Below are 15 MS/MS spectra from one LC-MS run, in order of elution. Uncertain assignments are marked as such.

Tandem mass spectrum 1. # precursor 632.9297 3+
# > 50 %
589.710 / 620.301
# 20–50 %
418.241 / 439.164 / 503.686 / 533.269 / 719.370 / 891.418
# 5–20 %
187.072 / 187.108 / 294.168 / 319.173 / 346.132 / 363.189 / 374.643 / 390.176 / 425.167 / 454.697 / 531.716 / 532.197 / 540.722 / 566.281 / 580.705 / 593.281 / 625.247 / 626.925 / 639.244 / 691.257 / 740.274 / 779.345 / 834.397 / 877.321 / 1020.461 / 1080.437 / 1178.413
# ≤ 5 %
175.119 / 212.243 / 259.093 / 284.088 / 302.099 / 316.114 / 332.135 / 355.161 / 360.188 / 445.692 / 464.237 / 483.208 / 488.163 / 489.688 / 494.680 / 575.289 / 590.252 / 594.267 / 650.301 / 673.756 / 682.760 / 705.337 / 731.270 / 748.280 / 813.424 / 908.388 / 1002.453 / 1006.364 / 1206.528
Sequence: RHS[+79.9663]TEGEEGDVSDVGSR (prob. 90%) / RHST[+79.9663]EGEEGDVSDVGSR (prob. 10%)
Positional isomers that this scan does not fully resolve.
Bond coverage: 12 of 16
Marked peaks, taking the likeliest candidate: [(175.119, "y1"), (187.072, "int. EG"), (187.108, "int. VS"), (259.093, "int. EE"), (284.088, "int. EGD-H2O"), (294.168, "b2"), (302.099, "int. EGD"), (316.114, "int. EGE"), (319.173, "y3"), (346.132, "b5++"), (360.188, "y7++"), (363.189, "b3-H3PO4"), (374.643, "b6++"), (390.176, "b7-H3PO4++"), (418.241, "y4"), (439.164, "b7++"), (454.697, "b8-H3PO4++"), (464.237, "b4-H3PO4"), (483.208, "b9-H3PO4++"), (494.680, "b8-H2O++"), (503.686, "b8++"), (532.197, "b9++"), (533.269, "y5"), (540.722, "b10-H3PO4++"), (580.705, "b10-H2O++"), (589.710, "b10++"), (590.252, "b11-H3PO4++"), (593.281, "b5-H3PO4"), (620.301, "y6"), (626.925, "prec-H2O+++"), (639.244, "b11++"), (650.301, "b6-H3PO4"), (673.756, "b12-H2O++"), (682.760, "b12++"), (691.257, "b5"), (719.370, "y7"), (731.270, "b13-H2O++"), (740.274, "b13++"), (748.280, "b6"), (779.345, "b7-H3PO4"), (834.397, "y8"), (877.321, "b7"), (891.418, "y9"), (908.388, "b8-H3PO4"), (1002.453, "y10-H2O"), (1006.364, "b8"), (1020.461, "y10"), (1080.437, "b10-H3PO4"), (1178.413, "b10"), (1206.528, "y12")]

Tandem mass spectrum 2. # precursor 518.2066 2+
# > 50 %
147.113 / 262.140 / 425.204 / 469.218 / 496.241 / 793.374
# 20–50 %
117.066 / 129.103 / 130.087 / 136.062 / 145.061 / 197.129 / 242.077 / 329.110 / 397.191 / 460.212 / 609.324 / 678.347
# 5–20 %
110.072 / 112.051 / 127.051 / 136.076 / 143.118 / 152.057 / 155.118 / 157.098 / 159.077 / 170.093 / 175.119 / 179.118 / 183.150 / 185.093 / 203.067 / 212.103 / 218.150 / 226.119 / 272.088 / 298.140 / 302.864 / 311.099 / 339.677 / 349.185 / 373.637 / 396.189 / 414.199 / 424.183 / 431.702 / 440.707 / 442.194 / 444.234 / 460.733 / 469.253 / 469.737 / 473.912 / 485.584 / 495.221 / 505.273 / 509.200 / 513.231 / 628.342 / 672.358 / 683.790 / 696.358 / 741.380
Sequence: GSDS[+79.9663]IAYDK (prob. 95%) / GS[+79.9663]DSIAYDK (prob. 5%)
Positional isomers that this scan does not fully resolve.
Bond coverage: 6 of 8
Marked peaks, taking the likeliest candidate: [(117.066, "a2"), (127.051, "b2-H2O"), (129.103, "y1-H2O"), (130.087, "y1-NH3"), (136.076, "imm(Y)"), (145.061, "b2"), (147.113, "y1"), (203.067, "int. SD"), (242.077, "b3-H2O"), (262.140, "y2"), (329.110, "b4-H3PO4"), (339.677, "y6-H3PO4++"), (397.191, "y7-H3PO4++"), (425.204, "y3"), (440.707, "y8-H3PO4++"), (442.194, "b5-H3PO4"), (469.218, "prec-H3PO4++"), (496.241, "y4"), (509.200, "prec-H2O++"), (513.231, "b6-H3PO4"), (609.324, "y5"), (678.347, "y6-H3PO4"), (793.374, "y7-H3PO4")]

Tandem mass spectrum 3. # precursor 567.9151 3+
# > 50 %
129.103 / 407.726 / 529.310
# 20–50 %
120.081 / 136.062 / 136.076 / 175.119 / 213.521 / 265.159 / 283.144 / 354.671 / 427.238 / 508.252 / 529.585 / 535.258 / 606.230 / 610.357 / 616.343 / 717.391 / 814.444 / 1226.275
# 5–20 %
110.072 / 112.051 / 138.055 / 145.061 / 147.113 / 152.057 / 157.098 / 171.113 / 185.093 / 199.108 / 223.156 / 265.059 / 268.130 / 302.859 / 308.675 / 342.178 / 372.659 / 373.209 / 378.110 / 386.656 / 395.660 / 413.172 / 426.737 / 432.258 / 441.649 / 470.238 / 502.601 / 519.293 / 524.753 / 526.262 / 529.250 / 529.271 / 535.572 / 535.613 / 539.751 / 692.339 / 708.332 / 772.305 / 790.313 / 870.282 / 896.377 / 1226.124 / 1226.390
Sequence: SGKS[+79.9663]PSPS[+79.9663]PTSPGSLR (prob. 75%) / SGKS[+79.9663]PS[+79.9663]PSPTSPGSLR (prob. 10%) / SGKSPS[+79.9663]PS[+79.9663]PTSPGSLR (prob. 10%)
Positional isomers that this scan does not fully resolve.
Marked peaks, taking the likeliest candidate: [(145.061, "b2"), (157.098, "int. PS-CO"), (171.113, "int. PT-CO"), (175.119, "y1"), (185.093, "int. PS"), (199.108, "int. PT"), (265.059, "int. S[+79.9663]P"), (265.159, "y5++"), (308.675, "y6++"), (342.178, "b4-H3PO4"), (395.660, "b8-H3PO4++"), (407.726, "y8++"), (432.258, "y4"), (526.262, "b6-H3PO4"), (529.310, "y5"), (535.258, "prec-H3PO4+++"), (539.751, "y10++"), (606.230, "b6-H2O"), (616.343, "y6"), (717.391, "y7"), (790.313, "b8-H3PO4"), (814.444, "y8"), (870.282, "b8-H2O")]

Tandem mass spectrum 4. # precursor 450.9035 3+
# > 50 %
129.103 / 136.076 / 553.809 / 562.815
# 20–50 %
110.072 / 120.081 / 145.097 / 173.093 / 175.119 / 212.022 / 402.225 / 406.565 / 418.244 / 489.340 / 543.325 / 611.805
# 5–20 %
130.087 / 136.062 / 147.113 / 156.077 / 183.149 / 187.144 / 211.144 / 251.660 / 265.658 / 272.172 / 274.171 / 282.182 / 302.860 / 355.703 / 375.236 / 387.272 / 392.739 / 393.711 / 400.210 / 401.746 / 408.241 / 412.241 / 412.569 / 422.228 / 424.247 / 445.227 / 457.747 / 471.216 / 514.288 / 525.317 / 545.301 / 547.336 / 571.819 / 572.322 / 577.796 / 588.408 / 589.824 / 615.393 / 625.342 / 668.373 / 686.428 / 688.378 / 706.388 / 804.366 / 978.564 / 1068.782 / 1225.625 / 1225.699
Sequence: KPLAHYSS[+79.9663]LVR (prob. 60%) / KPLAHYS[+79.9663]SLVR (prob. 35%)
Positional isomers that this scan does not fully resolve.
Marked peaks, taking the likeliest candidate: [(110.072, "imm(H)"), (136.076, "imm(Y)"), (175.119, "y1"), (265.658, "b5-NH3++"), (274.171, "b5++"), (282.182, "int. PLA"), (355.703, "b6++"), (387.272, "y3"), (418.244, "prec-H3PO4+++"), (422.228, "y7-H3PO4++"), (445.227, "prec-NH3+++"), (457.747, "y8-H3PO4++"), (471.216, "y7++"), (514.288, "y9-H3PO4++"), (543.325, "y5-H3PO4"), (547.336, "b5"), (562.815, "y10-H3PO4++"), (611.805, "y10++"), (706.388, "y6-H3PO4"), (804.366, "y6")]

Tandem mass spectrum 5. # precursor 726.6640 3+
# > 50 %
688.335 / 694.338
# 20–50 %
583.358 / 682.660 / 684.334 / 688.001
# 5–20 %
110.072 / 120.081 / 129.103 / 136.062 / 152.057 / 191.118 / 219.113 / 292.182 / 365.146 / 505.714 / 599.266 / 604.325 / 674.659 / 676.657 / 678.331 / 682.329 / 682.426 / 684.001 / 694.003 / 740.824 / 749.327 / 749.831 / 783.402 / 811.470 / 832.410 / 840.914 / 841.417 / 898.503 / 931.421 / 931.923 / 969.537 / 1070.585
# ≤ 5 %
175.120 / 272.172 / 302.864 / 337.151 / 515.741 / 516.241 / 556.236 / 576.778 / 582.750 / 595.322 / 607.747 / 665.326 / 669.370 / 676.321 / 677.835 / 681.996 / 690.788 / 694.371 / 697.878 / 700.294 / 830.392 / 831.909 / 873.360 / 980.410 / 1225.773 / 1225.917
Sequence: S[+79.9663]SDKDGDSVHTASEVPLTPR (prob. 65%) / SS[+79.9663]DKDGDSVHTASEVPLTPR (prob. 30%)
Positional isomers that this scan does not fully resolve.
Marked peaks, taking the likeliest candidate: [(110.072, "imm(H)"), (175.120, "y1"), (272.172, "y2"), (292.182, "y5++"), (505.714, "b10-H3PO4++"), (556.236, "b11-H3PO4++"), (583.358, "y5"), (595.322, "y11-H2O++"), (604.325, "y11++"), (682.426, "y6"), (694.003, "prec-H3PO4+++"), (749.327, "b15-H3PO4++"), (749.831, "b15-H3PO4++ M+1"), (783.402, "y15++"), (811.470, "y7"), (831.909, "y16-H2O++"), (832.410, "y16-H2O++ M+1"), (840.914, "y16++"), (873.360, "b9-H3PO4"), (898.503, "y8"), (969.537, "y9"), (1070.585, "y10")]

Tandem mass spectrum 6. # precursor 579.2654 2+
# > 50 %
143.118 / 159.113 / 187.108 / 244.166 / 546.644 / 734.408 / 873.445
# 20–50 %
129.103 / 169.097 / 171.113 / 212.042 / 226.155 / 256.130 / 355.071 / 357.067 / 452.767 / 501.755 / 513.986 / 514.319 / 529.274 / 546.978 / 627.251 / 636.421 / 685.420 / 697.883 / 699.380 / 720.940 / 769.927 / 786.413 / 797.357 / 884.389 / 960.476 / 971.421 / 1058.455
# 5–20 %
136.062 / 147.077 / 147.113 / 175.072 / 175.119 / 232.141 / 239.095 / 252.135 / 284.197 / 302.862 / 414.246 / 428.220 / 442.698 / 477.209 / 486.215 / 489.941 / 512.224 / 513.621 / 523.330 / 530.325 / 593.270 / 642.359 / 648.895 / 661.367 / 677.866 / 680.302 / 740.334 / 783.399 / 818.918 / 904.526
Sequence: VSSSGLDS[+79.9663]LGR (prob. 99%)
Bond coverage: 9 of 10
Marked peaks: [(159.113, "a2"), (169.097, "b2-H2O"), (175.119, "y1"), (187.108, "b2"), (232.141, "y2"), (256.130, "b3-H2O"), (414.246, "y4-H3PO4"), (442.698, "y8++"), (477.209, "y9-H2O++"), (486.215, "y9++"), (512.224, "y4"), (529.274, "y5-H3PO4"), (627.251, "y5"), (642.359, "y6-H3PO4"), (699.380, "y7-H3PO4"), (740.334, "y6"), (786.413, "y8-H3PO4"), (797.357, "y7"), (873.445, "y9-H3PO4"), (884.389, "y8"), (960.476, "y10-H3PO4"), (971.421, "y9"), (1058.455, "y10")]

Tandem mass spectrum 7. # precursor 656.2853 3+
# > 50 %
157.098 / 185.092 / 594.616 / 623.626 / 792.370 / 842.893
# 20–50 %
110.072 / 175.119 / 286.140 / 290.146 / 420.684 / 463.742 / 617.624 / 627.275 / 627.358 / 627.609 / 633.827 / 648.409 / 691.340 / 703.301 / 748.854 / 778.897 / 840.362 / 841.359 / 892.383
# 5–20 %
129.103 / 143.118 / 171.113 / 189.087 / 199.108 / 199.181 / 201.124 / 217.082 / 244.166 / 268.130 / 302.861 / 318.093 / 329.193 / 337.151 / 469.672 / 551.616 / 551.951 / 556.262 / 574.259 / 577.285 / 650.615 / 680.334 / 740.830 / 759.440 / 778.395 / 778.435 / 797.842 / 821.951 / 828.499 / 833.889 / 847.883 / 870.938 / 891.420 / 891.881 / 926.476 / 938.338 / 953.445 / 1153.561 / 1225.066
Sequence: SPTSDDISLLHESQS[+79.9663]DR (prob. 60%) / SPTSDDISLLHES[+79.9663]QSDR (prob. 40%)
Positional isomers that this scan does not fully resolve.
Marked peaks, taking the likeliest candidate: [(110.072, "imm(H)"), (157.098, "a2"), (171.113, "int. PT-CO"), (175.119, "y1"), (185.092, "b2"), (189.087, "int. TS"), (199.108, "int. PT"), (201.124, "int. IS"), (217.082, "int. ES"), (268.130, "b3-H2O"), (286.140, "b3"), (290.146, "y2"), (318.093, "int. SDD"), (420.684, "y7-H3PO4++"), (469.672, "y7++"), (574.259, "y5-H3PO4"), (577.285, "y10-H3PO4++"), (623.626, "prec-H3PO4+++"), (627.275, "y16+++"), (627.609, "y16+++ M+1"), (633.827, "y11-H3PO4++"), (650.615, "prec-NH3+++"), (691.340, "y12-H3PO4++"), (703.301, "y6-H3PO4"), (748.854, "y13-H3PO4++"), (792.370, "y14-H3PO4++"), (797.842, "y13++"), (840.362, "y7-H3PO4"), (841.359, "y14++"), (842.893, "y15-H3PO4++"), (847.883, "b16-H3PO4++"), (891.420, "y16-H3PO4++"), (891.881, "y15++"), (892.383, "y15++ M+1"), (938.338, "y7"), (953.445, "y8-H3PO4"), (1153.561, "y10-H3PO4")]

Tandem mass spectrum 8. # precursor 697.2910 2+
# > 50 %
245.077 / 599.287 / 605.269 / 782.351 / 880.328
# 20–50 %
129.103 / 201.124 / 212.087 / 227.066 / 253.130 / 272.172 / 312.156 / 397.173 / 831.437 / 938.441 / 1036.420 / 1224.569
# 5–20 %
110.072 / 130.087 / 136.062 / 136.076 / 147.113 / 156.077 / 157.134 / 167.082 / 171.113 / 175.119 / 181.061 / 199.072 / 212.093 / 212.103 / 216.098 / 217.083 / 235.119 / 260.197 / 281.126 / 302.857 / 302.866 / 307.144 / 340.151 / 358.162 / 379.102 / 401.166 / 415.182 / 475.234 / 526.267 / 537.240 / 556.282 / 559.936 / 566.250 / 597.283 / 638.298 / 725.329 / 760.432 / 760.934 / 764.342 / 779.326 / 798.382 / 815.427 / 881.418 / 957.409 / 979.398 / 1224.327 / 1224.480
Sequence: EDIGVGSYS[+79.9663]VC[+57.0215]K (prob. 98%)
Bond coverage: 6 of 11
Marked peaks: [(129.103, "y1-H2O"), (130.087, "y1-NH3"), (136.076, "imm(Y)"), (147.113, "y1"), (171.113, "int. IG"), (217.083, "a2"), (227.066, "b2-H2O"), (245.077, "b2"), (307.144, "y2"), (340.151, "b3-H2O"), (358.162, "b3"), (397.173, "b4-H2O"), (415.182, "b4"), (475.234, "y4-H3PO4"), (526.267, "y10-H3PO4++"), (566.250, "y10-H2O++"), (638.298, "y5-H3PO4"), (725.329, "y6-H3PO4"), (782.351, "y7-H3PO4"), (880.328, "y7"), (881.418, "y8-H3PO4"), (938.441, "y9-H3PO4"), (979.398, "y8"), (1036.420, "y9")]

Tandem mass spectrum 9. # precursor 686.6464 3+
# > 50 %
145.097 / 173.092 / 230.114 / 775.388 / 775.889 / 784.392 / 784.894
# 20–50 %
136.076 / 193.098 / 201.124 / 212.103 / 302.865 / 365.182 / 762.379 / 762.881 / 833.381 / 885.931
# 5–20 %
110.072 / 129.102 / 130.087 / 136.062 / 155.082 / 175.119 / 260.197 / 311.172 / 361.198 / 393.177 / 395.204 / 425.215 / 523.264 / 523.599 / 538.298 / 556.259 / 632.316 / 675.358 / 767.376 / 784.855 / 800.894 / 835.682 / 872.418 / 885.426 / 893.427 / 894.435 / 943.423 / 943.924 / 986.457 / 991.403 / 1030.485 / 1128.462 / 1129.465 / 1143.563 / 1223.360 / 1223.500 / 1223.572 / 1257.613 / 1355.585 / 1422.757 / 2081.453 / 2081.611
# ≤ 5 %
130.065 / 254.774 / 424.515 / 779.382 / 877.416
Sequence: TAGYPNVNIHNFT[+79.9663]TSWR (prob. 45%) / TAGYPNVNIHNFTTS[+79.9663]WR (prob. 30%) / TAGYPNVNIHNFTT[+79.9663]SWR (prob. 20%)
Positional isomers that this scan does not fully resolve.
Marked peaks, taking the likeliest candidate: [(110.072, "imm(H)"), (136.076, "imm(Y)"), (145.097, "a2"), (155.082, "b2-H2O"), (173.092, "b2"), (175.119, "y1"), (212.103, "b3-H2O"), (230.114, "b3"), (311.172, "int. PNV"), (361.198, "y2"), (365.182, "a4"), (393.177, "b4"), (425.215, "int. PNVN"), (538.298, "int. PNVNI"), (632.316, "y5-H3PO4"), (675.358, "int. PNVNIH"), (779.382, "y6-H3PO4"), (784.392, "y13-H3PO4++"), (784.855, "y12++"), (784.894, "y13-H3PO4++ M+1"), (833.381, "y13++"), (893.427, "y7-H3PO4"), (894.435, "y15-H3PO4++"), (943.423, "y15++"), (943.924, "y15++ M+1"), (991.403, "y7"), (1030.485, "y8-H3PO4"), (1128.462, "y8"), (1129.465, "y8 M+1"), (1143.563, "y9-H3PO4"), (1257.613, "y10-H3PO4"), (1355.585, "y10")]

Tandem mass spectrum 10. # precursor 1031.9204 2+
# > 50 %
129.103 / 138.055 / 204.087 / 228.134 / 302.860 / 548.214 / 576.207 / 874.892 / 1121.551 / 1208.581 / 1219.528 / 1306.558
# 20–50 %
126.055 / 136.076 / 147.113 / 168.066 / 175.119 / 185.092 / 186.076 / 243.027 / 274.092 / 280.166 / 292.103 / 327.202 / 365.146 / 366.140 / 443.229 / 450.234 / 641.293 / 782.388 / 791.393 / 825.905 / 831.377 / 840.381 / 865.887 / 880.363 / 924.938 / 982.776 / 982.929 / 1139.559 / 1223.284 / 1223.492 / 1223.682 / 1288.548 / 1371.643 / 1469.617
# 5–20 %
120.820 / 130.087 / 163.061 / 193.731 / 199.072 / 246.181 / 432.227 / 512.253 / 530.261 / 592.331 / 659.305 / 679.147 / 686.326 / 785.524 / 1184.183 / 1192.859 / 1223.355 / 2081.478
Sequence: ESS[+79.9663]PLYSPTFS[+79.9663]DSTSAVK (prob. 70%) / ESS[+79.9663]PLYSPT[+79.9663]FSDSTSAVK (prob. 5%)
Positional isomers that this scan does not fully resolve.
Marked peaks, taking the likeliest candidate: [(129.103, "y1-H2O"), (130.087, "y1-NH3"), (136.076, "imm(Y)"), (147.113, "y1"), (199.072, "b2-H2O"), (246.181, "y2"), (576.207, "b5-H2O"), (592.331, "y6"), (659.305, "b6-H3PO4"), (686.326, "y13-H3PO4++"), (791.393, "y15-H3PO4++"), (831.377, "y15-H2O++"), (840.381, "y15++"), (874.892, "y16-H3PO4++"), (982.929, "prec-H3PO4++"), (1121.551, "y11-H3PO4"), (1208.581, "y12-H3PO4"), (1219.528, "y11"), (1288.548, "y12-H2O"), (1306.558, "y12"), (1371.643, "y13-H3PO4"), (1469.617, "y13")]

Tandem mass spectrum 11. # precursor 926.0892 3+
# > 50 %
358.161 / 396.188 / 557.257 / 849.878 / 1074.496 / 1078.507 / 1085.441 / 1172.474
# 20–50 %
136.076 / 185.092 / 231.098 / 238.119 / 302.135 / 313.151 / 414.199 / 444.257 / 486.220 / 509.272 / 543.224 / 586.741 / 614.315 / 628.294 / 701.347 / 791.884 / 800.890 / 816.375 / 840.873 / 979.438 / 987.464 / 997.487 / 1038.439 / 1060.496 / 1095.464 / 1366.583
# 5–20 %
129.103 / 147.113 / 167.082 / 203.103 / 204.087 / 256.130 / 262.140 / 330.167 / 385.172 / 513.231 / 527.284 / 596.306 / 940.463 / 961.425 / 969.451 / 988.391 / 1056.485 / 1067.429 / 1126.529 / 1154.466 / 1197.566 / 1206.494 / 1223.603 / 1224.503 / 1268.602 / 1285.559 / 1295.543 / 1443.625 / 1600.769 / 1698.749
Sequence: TEATQGLDYVPSAGTISPTSS[+79.9663]LEEDK (prob. 75%) / TEATQGLDYVPSAGTISPTS[+79.9663]SLEEDK (prob. 20%)
Positional isomers that this scan does not fully resolve.
Marked peaks, taking the likeliest candidate: [(129.103, "y1-H2O"), (136.076, "imm(Y)"), (147.113, "y1"), (167.082, "int. PS-H2O"), (185.092, "int. PS"), (203.103, "a2"), (231.098, "b2"), (238.119, "int. PSA-H2O"), (256.130, "int. PSA"), (262.140, "y2"), (302.135, "b3"), (313.151, "int. PSAG"), (385.172, "b4-H2O"), (414.199, "int. QGLD"), (513.231, "b5-H2O"), (527.284, "int. PSAGTI"), (543.224, "y9++"), (586.741, "y10++"), (701.347, "b7"), (800.890, "y16-H3PO4++"), (816.375, "b8"), (840.873, "y16-H2O++"), (849.878, "y16++"), (961.425, "b9-H2O"), (979.438, "b9"), (987.464, "y9-H3PO4"), (988.391, "y8"), (1060.496, "b10-H2O"), (1067.429, "y9-H2O"), (1074.496, "y10-H3PO4"), (1078.507, "b10"), (1085.441, "y9"), (1154.466, "y10-H2O"), (1172.474, "y10"), (1285.559, "y11"), (1443.625, "y13"), (1600.769, "y16-H3PO4"), (1698.749, "y16")]

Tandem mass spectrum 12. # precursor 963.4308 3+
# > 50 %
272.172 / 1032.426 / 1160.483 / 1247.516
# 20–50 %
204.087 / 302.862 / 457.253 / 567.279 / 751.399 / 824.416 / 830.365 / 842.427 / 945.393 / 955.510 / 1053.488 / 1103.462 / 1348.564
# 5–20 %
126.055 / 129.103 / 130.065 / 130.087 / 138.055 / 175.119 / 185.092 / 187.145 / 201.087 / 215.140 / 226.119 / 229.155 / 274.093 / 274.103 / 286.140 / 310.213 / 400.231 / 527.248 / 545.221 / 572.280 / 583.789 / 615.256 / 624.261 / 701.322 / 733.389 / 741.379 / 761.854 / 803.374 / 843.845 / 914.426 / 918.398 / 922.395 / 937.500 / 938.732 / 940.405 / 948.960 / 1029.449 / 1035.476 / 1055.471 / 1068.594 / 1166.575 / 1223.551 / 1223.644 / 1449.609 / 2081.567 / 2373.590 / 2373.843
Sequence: LTLS[+79.9663]GSDSVILGDTTTSGASDEEDGQPR (prob. 45%) / LTLSGS[+79.9663]DSVILGDTTTSGASDEEDGQPR (prob. 40%) / LTLSGSDS[+79.9663]VILGDTTTSGASDEEDGQPR (prob. 10%)
Positional isomers that this scan does not fully resolve.
Marked peaks, taking the likeliest candidate: [(175.119, "y1"), (187.145, "a2"), (215.140, "b2"), (226.119, "int. QP"), (272.172, "y2"), (274.103, "int. GDT"), (286.140, "int. LGD"), (310.213, "b3-H2O"), (400.231, "y3"), (457.253, "y4"), (572.280, "y5"), (615.256, "y12-H2O++"), (624.261, "y12++"), (701.322, "y6"), (830.365, "y7"), (842.427, "b9-H3PO4"), (918.398, "y18++"), (922.395, "b9-H2O"), (940.405, "b9"), (945.393, "y8"), (955.510, "b10-H3PO4"), (1032.426, "y9"), (1035.476, "b10-H2O"), (1053.488, "b10"), (1068.594, "b11-H3PO4"), (1103.462, "y10"), (1160.483, "y11"), (1166.575, "b11"), (1247.516, "y12"), (1348.564, "y13"), (1449.609, "y14")]

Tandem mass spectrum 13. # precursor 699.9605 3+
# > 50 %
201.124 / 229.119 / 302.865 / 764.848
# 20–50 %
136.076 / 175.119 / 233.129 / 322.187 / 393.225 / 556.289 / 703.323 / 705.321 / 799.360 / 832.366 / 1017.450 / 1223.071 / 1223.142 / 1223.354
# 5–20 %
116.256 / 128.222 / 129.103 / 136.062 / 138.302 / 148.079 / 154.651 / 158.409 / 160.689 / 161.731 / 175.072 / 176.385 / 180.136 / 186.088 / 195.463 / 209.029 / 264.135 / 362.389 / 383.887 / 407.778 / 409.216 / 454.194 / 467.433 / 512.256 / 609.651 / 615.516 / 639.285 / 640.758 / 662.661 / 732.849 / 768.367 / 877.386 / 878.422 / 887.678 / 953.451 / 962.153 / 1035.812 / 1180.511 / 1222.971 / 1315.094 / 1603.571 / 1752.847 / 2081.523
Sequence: DLSSS[+79.9663]PPGPYGQEM[+15.9949]YAFR (prob. 95%)
Bond coverage: 11 of 17
Marked peaks: [(136.076, "imm(Y)"), (175.072, "int. SS"), (175.119, "y1"), (186.088, "int. GQ"), (201.124, "a2"), (229.119, "b2"), (322.187, "y2"), (393.225, "y3"), (556.289, "y4"), (639.285, "y10++"), (703.323, "y5"), (732.849, "y13-CH4SO++"), (764.848, "y13++"), (768.367, "y6-CH4SO"), (799.360, "y14-H3PO4++"), (832.366, "y6"), (953.451, "y8-CH4SO"), (1017.450, "y8"), (1180.511, "y9")]

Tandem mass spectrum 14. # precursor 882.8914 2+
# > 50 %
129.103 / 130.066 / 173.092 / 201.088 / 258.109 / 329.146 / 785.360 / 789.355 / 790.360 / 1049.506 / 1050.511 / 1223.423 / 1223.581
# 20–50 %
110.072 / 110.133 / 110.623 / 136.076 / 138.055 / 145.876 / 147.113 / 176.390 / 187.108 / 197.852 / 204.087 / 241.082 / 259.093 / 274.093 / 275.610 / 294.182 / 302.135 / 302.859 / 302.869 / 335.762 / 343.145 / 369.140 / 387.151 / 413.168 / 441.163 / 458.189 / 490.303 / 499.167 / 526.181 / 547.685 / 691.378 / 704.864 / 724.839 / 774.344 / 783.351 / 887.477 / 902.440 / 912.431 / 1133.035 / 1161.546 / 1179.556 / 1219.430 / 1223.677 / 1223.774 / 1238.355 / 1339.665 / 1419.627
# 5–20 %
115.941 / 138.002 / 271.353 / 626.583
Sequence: AEQEEEFISNT[+79.9663]LFK (prob. 95%)
Bond coverage: 8 of 13
Marked peaks: [(129.103, "y1-H2O"), (147.113, "y1"), (173.092, "a2"), (201.088, "b2"), (294.182, "y2"), (329.146, "b3"), (369.140, "int. EQE-H2O"), (387.151, "int. EQE"), (441.163, "b4-NH3"), (458.189, "b4"), (490.303, "y4-H3PO4"), (691.378, "y6-H3PO4"), (774.344, "y12-NH3++"), (789.355, "y6"), (902.440, "y7"), (1049.506, "y8"), (1050.511, "y8 M+1")]

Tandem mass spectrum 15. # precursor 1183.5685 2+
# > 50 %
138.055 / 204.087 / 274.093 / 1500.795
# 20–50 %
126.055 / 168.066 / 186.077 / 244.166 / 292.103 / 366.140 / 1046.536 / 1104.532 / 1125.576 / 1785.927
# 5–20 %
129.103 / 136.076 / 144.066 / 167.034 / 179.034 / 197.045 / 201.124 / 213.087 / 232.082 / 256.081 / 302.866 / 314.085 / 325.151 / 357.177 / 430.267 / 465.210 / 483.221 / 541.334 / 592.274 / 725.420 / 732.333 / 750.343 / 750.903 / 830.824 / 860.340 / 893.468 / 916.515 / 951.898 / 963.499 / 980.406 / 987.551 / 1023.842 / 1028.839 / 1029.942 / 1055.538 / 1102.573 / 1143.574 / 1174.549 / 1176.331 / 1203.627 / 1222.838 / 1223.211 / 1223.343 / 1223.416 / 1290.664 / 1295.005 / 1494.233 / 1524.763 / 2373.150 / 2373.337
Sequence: SAPSS[+79.9663]APSTPLSTDAPEFLSVPK (prob. 70%) / SAPS[+79.9663]SAPSTPLSTDAPEFLSVPK (prob. 25%)
Positional isomers that this scan does not fully resolve.
Marked peaks, taking the likeliest candidate: [(129.103, "y1-H2O"), (244.166, "y2"), (325.151, "b4-H2O"), (357.177, "int. APST"), (430.267, "y4"), (483.221, "b6-H3PO4"), (750.903, "y14++"), (893.468, "y17++"), (916.515, "y8"), (963.499, "y19-H3PO4++"), (987.551, "y9"), (1055.538, "y21-H3PO4++"), (1102.573, "y10"), (1104.532, "y21++"), (1174.549, "prec-H2O++"), (1203.627, "y11"), (1290.664, "y12"), (1500.795, "y14"), (1785.927, "y17")]

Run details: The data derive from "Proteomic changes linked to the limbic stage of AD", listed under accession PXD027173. The sample analysed here came from Homo sapiens. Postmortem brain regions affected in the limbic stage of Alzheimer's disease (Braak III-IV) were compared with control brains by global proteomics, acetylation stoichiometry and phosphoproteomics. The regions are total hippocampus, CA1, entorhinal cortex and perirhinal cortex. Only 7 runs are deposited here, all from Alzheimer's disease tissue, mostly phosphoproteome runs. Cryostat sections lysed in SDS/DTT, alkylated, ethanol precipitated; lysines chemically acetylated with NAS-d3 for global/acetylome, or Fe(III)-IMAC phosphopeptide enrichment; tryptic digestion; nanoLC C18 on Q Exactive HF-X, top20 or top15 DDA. Sample details: material: brain tissue, entorhinal cortex; clinical group: Alzheimer's disease (Braak stage III-IV); extract: Fe(III)-IMAC phosphopeptide enrichment. The sample was digested using trypsin. Frag. method: HCD.